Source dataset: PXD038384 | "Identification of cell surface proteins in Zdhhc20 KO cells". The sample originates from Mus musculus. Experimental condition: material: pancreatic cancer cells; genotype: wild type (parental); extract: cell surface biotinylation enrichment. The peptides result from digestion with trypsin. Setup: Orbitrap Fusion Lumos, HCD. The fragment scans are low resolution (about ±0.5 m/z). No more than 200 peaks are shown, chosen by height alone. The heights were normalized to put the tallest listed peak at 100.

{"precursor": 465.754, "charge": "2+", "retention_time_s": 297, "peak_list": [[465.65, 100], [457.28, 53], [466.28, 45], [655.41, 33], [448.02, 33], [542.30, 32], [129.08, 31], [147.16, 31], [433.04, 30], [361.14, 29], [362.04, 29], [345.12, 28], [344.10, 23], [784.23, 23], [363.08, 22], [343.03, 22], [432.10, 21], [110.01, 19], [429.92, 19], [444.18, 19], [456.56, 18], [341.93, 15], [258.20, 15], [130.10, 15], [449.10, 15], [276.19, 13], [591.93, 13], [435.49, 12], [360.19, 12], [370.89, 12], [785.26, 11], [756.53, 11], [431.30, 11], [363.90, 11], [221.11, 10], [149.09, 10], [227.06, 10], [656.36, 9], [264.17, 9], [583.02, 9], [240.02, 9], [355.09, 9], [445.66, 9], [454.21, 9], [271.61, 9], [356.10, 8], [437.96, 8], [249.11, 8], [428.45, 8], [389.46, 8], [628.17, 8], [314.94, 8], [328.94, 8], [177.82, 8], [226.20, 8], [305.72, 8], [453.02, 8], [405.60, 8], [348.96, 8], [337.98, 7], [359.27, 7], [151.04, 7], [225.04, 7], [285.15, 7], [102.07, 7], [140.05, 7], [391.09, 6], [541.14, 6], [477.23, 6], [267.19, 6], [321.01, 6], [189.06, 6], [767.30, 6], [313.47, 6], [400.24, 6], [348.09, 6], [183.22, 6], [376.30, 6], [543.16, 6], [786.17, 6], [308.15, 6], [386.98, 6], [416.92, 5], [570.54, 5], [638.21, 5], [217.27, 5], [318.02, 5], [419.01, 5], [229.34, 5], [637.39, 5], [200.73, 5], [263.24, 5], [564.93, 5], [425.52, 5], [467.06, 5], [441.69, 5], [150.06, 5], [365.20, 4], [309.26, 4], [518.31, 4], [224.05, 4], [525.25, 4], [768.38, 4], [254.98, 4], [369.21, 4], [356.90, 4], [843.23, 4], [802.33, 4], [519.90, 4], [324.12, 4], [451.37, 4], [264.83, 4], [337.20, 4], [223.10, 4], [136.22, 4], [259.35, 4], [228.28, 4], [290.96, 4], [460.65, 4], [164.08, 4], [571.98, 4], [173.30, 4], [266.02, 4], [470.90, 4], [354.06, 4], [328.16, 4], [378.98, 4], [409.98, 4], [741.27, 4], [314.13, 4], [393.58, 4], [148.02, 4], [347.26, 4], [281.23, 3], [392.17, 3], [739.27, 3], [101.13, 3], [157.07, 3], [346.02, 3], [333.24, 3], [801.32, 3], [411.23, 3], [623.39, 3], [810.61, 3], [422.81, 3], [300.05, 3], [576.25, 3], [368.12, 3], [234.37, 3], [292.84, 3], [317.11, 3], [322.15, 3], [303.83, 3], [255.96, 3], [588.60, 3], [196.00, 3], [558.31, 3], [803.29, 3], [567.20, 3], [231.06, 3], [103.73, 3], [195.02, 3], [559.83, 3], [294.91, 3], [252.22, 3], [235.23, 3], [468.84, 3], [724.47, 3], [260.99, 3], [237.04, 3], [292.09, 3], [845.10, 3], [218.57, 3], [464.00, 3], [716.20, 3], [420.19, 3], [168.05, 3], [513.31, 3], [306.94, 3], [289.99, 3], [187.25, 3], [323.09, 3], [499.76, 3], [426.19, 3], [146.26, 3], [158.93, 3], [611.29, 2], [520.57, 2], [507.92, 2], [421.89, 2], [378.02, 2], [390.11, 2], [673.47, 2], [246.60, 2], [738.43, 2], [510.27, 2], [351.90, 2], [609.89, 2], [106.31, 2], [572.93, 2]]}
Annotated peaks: 147.16 y1, 276.19 y2, 389.46 y3, 518.31 y4, 285.15 b2, 542.30 b4, 655.41 b5, 784.23 b6, 129.08 y1-H2O, 267.19 b2-H2O, 525.25 b4-NH3, 637.39 b5-H2O, 101.13 a1, 456.56 prec-H2O 2+, 543.16 b4 iso1, 656.36 b5 iso1, 785.26 b6 iso1
Sequence: QRQELEK
ID confidence: leaning
Other candidates: none in contention
Neutral mass: 929.493 Da